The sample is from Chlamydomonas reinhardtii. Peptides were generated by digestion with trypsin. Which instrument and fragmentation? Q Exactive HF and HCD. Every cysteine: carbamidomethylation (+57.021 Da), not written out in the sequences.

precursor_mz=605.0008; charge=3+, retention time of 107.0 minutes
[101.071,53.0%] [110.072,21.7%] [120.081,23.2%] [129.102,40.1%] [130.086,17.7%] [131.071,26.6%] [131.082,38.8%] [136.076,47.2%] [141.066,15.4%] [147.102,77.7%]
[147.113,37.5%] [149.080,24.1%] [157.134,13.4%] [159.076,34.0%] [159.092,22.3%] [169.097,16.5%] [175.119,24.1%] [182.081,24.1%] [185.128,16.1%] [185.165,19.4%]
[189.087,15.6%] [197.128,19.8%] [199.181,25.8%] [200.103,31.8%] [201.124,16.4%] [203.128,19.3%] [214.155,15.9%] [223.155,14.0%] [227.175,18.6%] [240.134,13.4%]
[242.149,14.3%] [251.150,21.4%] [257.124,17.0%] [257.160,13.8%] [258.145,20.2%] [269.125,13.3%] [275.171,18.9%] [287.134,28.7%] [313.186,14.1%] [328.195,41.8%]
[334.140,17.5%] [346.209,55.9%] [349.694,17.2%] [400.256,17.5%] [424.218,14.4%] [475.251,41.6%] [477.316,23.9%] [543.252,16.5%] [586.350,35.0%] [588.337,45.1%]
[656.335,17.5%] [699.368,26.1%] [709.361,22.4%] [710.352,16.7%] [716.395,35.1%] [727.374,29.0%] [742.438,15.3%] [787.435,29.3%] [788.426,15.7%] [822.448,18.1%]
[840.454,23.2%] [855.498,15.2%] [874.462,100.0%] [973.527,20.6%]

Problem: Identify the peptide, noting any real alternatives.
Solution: GTQQQLALVSAQLEAQK
Estimated probability: 99%
Other contenders: none found

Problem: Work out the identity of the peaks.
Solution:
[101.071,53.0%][imm Q] [110.072,21.7%][?] [120.081,23.2%][?] [129.102,40.1%][y1-H2O] [130.086,17.7%][y1-NH3] [131.071,26.6%][?] [131.082,38.8%][a2] [136.076,47.2%][?] [141.066,15.4%][b2-H2O] [147.102,77.7%][?]
[147.113,37.5%][y1] [149.080,24.1%][?] [157.134,13.4%][internal-LA-CO] [159.076,34.0%][b2] [159.092,22.3%][?] [169.097,16.5%][?] [175.119,24.1%][?] [182.081,24.1%][?] [185.128,16.1%][internal-LA] [185.165,19.4%][?]
[189.087,15.6%][?] [197.128,19.8%][?] [199.181,25.8%][?] [200.103,31.8%][internal-AQ] [201.124,16.4%][?] [203.128,19.3%][?] [214.155,15.9%][internal-QL-CO] [223.155,14.0%][?] [227.175,18.6%][?] [240.134,13.4%][?]
[242.149,14.3%][internal-QL] [251.150,21.4%][?] [257.124,17.0%][internal-QQ] [257.160,13.8%][y2-H2O] [258.145,20.2%][y2-NH3] [269.125,13.3%][b3-H2O] [275.171,18.9%][y2] [287.134,28.7%][b3] [313.186,14.1%][internal-QLA] [328.195,41.8%][?]
[334.140,17.5%][?] [346.209,55.9%][y3] [349.694,17.2%][y6-H2O++] [400.256,17.5%][?] [424.218,14.4%][?] [475.251,41.6%][y4] [477.316,23.9%][?] [543.252,16.5%][b5] [586.350,35.0%][?] [588.337,45.1%][y5]
[656.335,17.5%][b6] [699.368,26.1%][y6-NH3] [709.361,22.4%][b7-H2O] [710.352,16.7%][b7-NH3] [716.395,35.1%][y6] [727.374,29.0%][b7] [742.438,15.3%][?] [787.435,29.3%][y7] [788.426,15.7%][?] [822.448,18.1%][b8-H2O]
[840.454,23.2%][b8] [855.498,15.2%][?] [874.462,100.0%][y8] [973.527,20.6%][y9]